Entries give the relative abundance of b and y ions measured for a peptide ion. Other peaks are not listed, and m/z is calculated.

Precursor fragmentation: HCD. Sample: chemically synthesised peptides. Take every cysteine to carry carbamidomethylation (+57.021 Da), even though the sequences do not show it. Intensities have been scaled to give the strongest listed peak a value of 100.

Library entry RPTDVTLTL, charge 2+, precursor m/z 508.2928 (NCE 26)
132.102   20% <y1>
233.150   68% <y2>
335.680   4% <b6 2+>
346.234   2% <y3>
392.222   6% <b7 2+>
442.745   35% <b8 2+>
470.236   4% <b4>
569.304   11% <b5>
670.352   39% <b6>
783.436   100% <b7>
884.484   29% <b8>

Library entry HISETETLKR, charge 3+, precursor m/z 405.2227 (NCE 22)
175.119   7% <y1>
208.653   4% <y3 2+>
251.150   34% <b2>
259.176   35% <y4 2+>
284.640   2% <b5 2+>
303.214   15% <y2>
323.698   6% <y5 2+>
338.182   3% <b3>
349.161   2% <b6 2+>
374.222   23% <y6 2+>
399.685   4% <b7 2+>
416.298   21% <y3>
438.743   5% <y7 2+>
467.225   18% <b4>
482.259   100% <y8 2+>
517.346   39% <y4>
538.801   50% <y9 2+>
568.273   13% <b5>
646.388   10% <y5>
697.315   15% <b6>
747.436   7% <y6>
798.363   3% <b7>
876.479   3% <y7>
911.447   2% <b8>
963.511   3% <y8>

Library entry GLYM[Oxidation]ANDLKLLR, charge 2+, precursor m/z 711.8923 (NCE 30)
171.113   13% <b2>
175.119   21% <y1>
288.203   15% <y2>
334.176   35% <b3>
401.287   24% <y3>
471.790   11% <y8 2+>
481.212   11% <b4>
529.382   14% <y4>
545.308   36% <y9 2+>
552.249   5% <b5>
626.840   100% <y10 2+>
642.466   23% <y5>
683.382   13% <y11 2+>
757.493   14% <y6>
871.536   39% <y7>
942.573   70% <y8>
1089.609   24% <y9>
1252.672   9% <y10>

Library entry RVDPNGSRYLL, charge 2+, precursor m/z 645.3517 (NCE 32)
245.186   2% <y2>
256.177   2% <b2>
371.204   100% <b3>
441.731   8% <b8 2+>
523.262   4% <b9 2+>
579.804   5% <b10 2+>
582.299   2% <b5>
639.321   1% <b6>
708.404   2% <y6>
919.500   100% <y8>
1034.526   3% <y9>
1133.595   3% <y10>

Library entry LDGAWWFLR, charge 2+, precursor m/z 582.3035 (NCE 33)
175.119   20% <y1>
229.118   40% <b2>
286.140   50% <b3>
288.203   12% <y2>
357.177   10% <b4>
404.219   4% <y5 2+>
435.271   34% <y3>
543.256   4% <b5>
621.351   84% <y4>
807.430   100% <y5>
878.467   15% <y6>
935.489   94% <y7>
1050.516   62% <y8>

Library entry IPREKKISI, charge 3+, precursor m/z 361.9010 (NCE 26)
132.102   1% <y1>
219.134   5% <y2>
376.742   8% <b6 2+>
433.285   1% <b7 2+>
437.279   1% <y7 2+>
476.801   8% <b8 2+>
485.806   100% <y8 2+>
752.478   3% <b6>

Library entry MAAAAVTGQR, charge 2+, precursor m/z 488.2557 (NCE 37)
175.119   41% <y1>
203.085   76% <b2>
274.122   59% <b3>
280.661   2% <y5 2+>
303.178   4% <y2>
345.159   10% <b4>
360.199   18% <y3>
416.196   3% <b5>
461.247   57% <y4>
515.265   2% <b6>
560.315   59% <y5>
631.352   84% <y6>
702.389   74% <y7>
773.426   100% <y8>
844.464   46% <y9>

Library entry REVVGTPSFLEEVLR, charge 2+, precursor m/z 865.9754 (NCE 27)
175.119   100% <y1>
286.151   14% <b2>
385.219   10% <b3>
387.271   55% <y3>
484.288   17% <b4>
516.314   71% <y4>
543.801   11% <b10 2+>
545.301   12% <y9 2+>
608.322   20% <b11 2+>
642.357   33% <b6>
672.843   24% <b12 2+>
739.410   61% <b7>
973.510   19% <b9>
1086.594   21% <b10>
1089.594   38% <y9>
1215.637   53% <b11>
1247.663   21% <y11>
1344.679   55% <b12>
1346.731   20% <y12>
1443.748   20% <b13>
1445.800   17% <y13>
1556.832   55% <b14>
1574.842   37% <y14>

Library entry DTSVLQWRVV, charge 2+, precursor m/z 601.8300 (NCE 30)
118.086   3% <y1>
217.082   16% <b2>
217.155   7% <y2>
304.114   9% <b3>
344.200   1% <y5 2+>
373.256   18% <y3>
400.742   8% <y6 2+>
403.182   17% <b4>
493.756   3% <b8 2+>
516.266   9% <b5>
559.335   52% <y4>
644.325   2% <b6>
687.394   64% <y5>
800.478   100% <y6>
830.404   1% <b7>
899.546   18% <y7>
986.578   29% <y8>
1085.574   3% <b9>